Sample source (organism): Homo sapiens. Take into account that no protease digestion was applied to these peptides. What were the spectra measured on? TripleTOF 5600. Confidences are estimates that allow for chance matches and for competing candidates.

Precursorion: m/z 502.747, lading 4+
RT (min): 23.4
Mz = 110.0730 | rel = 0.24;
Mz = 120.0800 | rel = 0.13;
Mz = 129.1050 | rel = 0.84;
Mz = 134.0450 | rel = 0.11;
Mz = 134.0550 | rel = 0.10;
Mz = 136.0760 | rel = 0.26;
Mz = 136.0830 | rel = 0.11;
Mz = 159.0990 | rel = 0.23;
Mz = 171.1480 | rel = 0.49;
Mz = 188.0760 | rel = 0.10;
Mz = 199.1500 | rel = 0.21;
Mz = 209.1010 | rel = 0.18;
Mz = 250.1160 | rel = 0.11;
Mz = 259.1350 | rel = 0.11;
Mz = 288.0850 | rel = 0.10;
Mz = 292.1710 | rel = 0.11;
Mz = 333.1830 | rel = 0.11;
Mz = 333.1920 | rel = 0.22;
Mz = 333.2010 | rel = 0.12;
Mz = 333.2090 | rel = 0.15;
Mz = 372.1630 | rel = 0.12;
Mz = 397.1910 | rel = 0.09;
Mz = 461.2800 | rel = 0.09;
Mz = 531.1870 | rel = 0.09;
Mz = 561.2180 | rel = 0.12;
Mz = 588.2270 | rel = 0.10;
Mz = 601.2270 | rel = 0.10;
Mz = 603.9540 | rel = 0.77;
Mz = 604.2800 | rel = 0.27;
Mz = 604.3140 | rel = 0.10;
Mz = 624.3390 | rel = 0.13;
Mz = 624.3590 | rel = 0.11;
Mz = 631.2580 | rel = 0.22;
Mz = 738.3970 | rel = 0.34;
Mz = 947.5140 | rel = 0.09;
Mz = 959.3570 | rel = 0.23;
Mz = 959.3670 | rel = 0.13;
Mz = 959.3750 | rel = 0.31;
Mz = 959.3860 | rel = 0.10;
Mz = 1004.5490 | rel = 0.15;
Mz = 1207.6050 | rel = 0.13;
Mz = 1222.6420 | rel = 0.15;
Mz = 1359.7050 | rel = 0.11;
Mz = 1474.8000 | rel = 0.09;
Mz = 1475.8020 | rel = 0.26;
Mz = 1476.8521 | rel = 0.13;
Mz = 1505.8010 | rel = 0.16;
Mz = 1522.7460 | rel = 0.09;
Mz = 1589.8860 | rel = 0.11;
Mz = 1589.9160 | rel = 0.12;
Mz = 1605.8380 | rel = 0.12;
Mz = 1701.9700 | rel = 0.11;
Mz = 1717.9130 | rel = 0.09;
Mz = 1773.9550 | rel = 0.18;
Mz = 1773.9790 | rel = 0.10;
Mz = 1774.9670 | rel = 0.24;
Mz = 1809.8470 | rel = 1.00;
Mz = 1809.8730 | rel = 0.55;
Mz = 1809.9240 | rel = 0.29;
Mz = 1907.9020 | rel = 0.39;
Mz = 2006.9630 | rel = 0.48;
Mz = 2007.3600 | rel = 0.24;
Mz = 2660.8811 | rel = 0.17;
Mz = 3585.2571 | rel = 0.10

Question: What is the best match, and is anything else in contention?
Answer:
  VVGDDYHAWNINYKKW [very high]

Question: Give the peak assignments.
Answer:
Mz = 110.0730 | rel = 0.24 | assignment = H immonium;
Mz = 120.0800 | rel = 0.13 | assignment = unassigned;
Mz = 129.1050 | rel = 0.84 | assignment = unassigned;
Mz = 134.0450 | rel = 0.11 | assignment = unassigned;
Mz = 134.0550 | rel = 0.10 | assignment = unassigned;
Mz = 136.0760 | rel = 0.26 | assignment = Y immonium;
Mz = 136.0830 | rel = 0.11 | assignment = unassigned;
Mz = 159.0990 | rel = 0.23 | assignment = unassigned;
Mz = 171.1480 | rel = 0.49 | assignment = a2;
Mz = 188.0760 | rel = 0.10 | assignment = unassigned;
Mz = 199.1500 | rel = 0.21 | assignment = b2;
Mz = 209.1010 | rel = 0.18 | assignment = unassigned;
Mz = 250.1160 | rel = 0.11 | assignment = unassigned;
Mz = 259.1350 | rel = 0.11 | assignment = unassigned;
Mz = 288.0850 | rel = 0.10 | assignment = GDD internal;
Mz = 292.1710 | rel = 0.11 | assignment = unassigned;
Mz = 333.1830 | rel = 0.11 | assignment = unassigned;
Mz = 333.1920 | rel = 0.22 | assignment = y2;
Mz = 333.2010 | rel = 0.12 | assignment = unassigned;
Mz = 333.2090 | rel = 0.15 | assignment = unassigned;
Mz = 372.1630 | rel = 0.12 | assignment = YHA internal;
Mz = 397.1910 | rel = 0.09 | assignment = unassigned;
Mz = 461.2800 | rel = 0.09 | assignment = y3;
Mz = 531.1870 | rel = 0.09 | assignment = DDYH internal;
Mz = 561.2180 | rel = 0.12 | assignment = unassigned;
Mz = 588.2270 | rel = 0.10 | assignment = unassigned;
Mz = 601.2270 | rel = 0.10 | assignment = unassigned;
Mz = 603.9540 | rel = 0.77 | assignment = y14^3;
Mz = 604.2800 | rel = 0.27 | assignment = y14^3 iso1;
Mz = 604.3140 | rel = 0.10 | assignment = unassigned;
Mz = 624.3390 | rel = 0.13 | assignment = unassigned;
Mz = 624.3590 | rel = 0.11 | assignment = y4;
Mz = 631.2580 | rel = 0.22 | assignment = unassigned;
Mz = 738.3970 | rel = 0.34 | assignment = y5;
Mz = 947.5140 | rel = 0.09 | assignment = unassigned;
Mz = 959.3570 | rel = 0.23 | assignment = unassigned;
Mz = 959.3670 | rel = 0.13 | assignment = unassigned;
Mz = 959.3750 | rel = 0.31 | assignment = unassigned;
Mz = 959.3860 | rel = 0.10 | assignment = unassigned;
Mz = 1004.5490 | rel = 0.15 | assignment = unassigned;
Mz = 1207.6050 | rel = 0.13 | assignment = unassigned;
Mz = 1222.6420 | rel = 0.15 | assignment = y9;
Mz = 1359.7050 | rel = 0.11 | assignment = y10;
Mz = 1474.8000 | rel = 0.09 | assignment = unassigned;
Mz = 1475.8020 | rel = 0.26 | assignment = unassigned;
Mz = 1476.8521 | rel = 0.13 | assignment = unassigned;
Mz = 1505.8010 | rel = 0.16 | assignment = unassigned;
Mz = 1522.7460 | rel = 0.09 | assignment = y11;
Mz = 1589.8860 | rel = 0.11 | assignment = unassigned;
Mz = 1589.9160 | rel = 0.12 | assignment = unassigned;
Mz = 1605.8380 | rel = 0.12 | assignment = unassigned;
Mz = 1701.9700 | rel = 0.11 | assignment = unassigned;
Mz = 1717.9130 | rel = 0.09 | assignment = unassigned;
Mz = 1773.9550 | rel = 0.18 | assignment = unassigned;
Mz = 1773.9790 | rel = 0.10 | assignment = unassigned;
Mz = 1774.9670 | rel = 0.24 | assignment = unassigned;
Mz = 1809.8470 | rel = 1.00 | assignment = y14;
Mz = 1809.8730 | rel = 0.55 | assignment = unassigned;
Mz = 1809.9240 | rel = 0.29 | assignment = unassigned;
Mz = 1907.9020 | rel = 0.39 | assignment = unassigned;
Mz = 2006.9630 | rel = 0.48 | assignment = unassigned;
Mz = 2007.3600 | rel = 0.24 | assignment = unassigned;
Mz = 2660.8811 | rel = 0.17 | assignment = unassigned;
Mz = 3585.2571 | rel = 0.10 | assignment = unassigned

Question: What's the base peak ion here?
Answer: The ion y14 gives the peak at m/z 1809.8470; it corresponds to the last 14 residues (GDDYHAWNINYKKW), charge 1+.

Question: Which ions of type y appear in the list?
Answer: y2, y3, y4, y5, y9, y10, y11 and y14.